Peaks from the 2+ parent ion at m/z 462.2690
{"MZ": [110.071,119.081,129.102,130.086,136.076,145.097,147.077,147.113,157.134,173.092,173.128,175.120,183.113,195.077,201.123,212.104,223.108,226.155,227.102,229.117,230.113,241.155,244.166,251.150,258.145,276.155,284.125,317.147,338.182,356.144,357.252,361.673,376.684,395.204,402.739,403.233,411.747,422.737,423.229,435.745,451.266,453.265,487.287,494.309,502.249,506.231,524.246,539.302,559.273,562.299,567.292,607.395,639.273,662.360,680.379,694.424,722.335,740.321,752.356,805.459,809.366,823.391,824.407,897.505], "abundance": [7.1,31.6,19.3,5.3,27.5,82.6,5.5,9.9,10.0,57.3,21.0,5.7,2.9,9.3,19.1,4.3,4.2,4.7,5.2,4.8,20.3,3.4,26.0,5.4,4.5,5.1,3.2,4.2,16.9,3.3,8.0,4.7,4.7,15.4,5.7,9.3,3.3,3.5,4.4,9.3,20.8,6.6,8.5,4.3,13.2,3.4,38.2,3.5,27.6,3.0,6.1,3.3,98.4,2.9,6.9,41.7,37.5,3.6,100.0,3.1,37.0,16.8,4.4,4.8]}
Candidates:
1. TQSLHLPK (prob. 0.99)
Elemental formula: C41H70N12O12; Mass error: -0.2 ppm; Explained intensity: 20%; Bond coverage: 7 of 7; Organism: Rattus norvegicus; Precursor neutral mass: 922.523 Da
Marked peaks: 110.071 Imm-H, 129.102 y1-H2O, 130.086 y1-NH3, 147.113 y1, 212.104 b2-H2O, 226.155 y2-H2O, 230.113 b2, 244.166 y2, 317.147 b3, 357.252 y3, 402.739 y7-H2O^2, 403.233 y7-NH3^2, 411.747 y7^2, 453.265 p-H2O^2, 494.309 y4, 567.292 b5, 607.395 y5, 662.360 b6-H2O, 680.379 b6, 694.424 y6, 805.459 y7-NH3
Probably co-isolated: TAIDEGYR, charge 2, m/z 462.73; its peaks: 173.092 b2, 175.120 y1, 338.182 y2, 395.204 y3, 524.246 y4, 639.273 y5, 752.356 y6

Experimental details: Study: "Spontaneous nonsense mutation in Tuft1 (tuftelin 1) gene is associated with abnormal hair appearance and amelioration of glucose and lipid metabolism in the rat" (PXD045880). Organism(s): Rattus norvegicus. Conditions of this sample: strain: BXH6 recombinant inbred; material: liver; genotype: wild type. Digest: trypsin. Fragment spectra were generated by HCD and measured on Orbitrap Exploris 480.